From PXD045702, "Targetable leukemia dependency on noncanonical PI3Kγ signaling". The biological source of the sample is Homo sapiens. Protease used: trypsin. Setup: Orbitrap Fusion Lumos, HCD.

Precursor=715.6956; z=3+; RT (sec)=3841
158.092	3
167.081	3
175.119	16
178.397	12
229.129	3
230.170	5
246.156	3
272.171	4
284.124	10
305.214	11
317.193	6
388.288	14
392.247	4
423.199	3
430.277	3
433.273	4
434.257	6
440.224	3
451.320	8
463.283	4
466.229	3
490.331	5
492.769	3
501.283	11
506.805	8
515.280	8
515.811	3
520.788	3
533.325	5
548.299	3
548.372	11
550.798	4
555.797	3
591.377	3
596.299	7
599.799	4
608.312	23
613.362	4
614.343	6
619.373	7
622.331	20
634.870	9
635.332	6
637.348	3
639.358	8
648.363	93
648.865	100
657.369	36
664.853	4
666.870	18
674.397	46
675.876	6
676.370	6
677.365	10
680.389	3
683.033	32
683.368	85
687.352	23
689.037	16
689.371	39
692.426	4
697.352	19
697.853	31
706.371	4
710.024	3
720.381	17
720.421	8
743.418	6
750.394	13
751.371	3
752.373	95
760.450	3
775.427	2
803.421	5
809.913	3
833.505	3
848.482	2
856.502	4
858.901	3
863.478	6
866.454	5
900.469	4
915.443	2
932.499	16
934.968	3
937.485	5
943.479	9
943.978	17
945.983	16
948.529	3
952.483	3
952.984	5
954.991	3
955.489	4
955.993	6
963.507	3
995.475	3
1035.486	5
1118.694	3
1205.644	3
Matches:
  [TMTpro]-SASSDPADRLS[Phospho]PFLAAR [0.99]
Matched intensity: 50%
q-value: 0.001
Taxon: Homo sapiens
Peptide ends: one end was not made by the enzyme
Residues the ladder does not order: P6-D8, L10-S11, P12-F13
Explained peaks: 175.119 -> y1 +R, 246.156 -> y2 +A, 317.193 -> y3 +A, 430.277 -> y4 +L, 674.397 -> y6 +PF, 555.797 -> y9(2+) +RLS[Phospho], 697.352 -> y12(2+) +PAD, 392.247 -> b1 +[TMTpro]-S, 463.283 -> b2 +A, 637.348 -> b4 +SS, 752.373 -> b5 +D, 1035.486 -> b8 +PAD, 596.299 -> b9(2+) +R, 158.092 -> y1-NH3, 229.129 -> y2-NH3, 657.369 -> y6-NH3, 743.418 -> y7-H3PO4, 856.502 -> y8-H3PO4, 506.805 -> y9-H3PO4(2+), 648.363 -> y12-H3PO4(2+), 687.352 -> b11-H3PO4(2+), 683.033 -> precursor-H3PO4(3+), 710.024 -> precursor-NH3(3+), 284.124 -> internal DPA, 440.224 -> internal PADR, 305.214 -> tag ion, 648.865 -> y12-H3PO4(2+) isotope, 697.853 -> y12(2+) isotope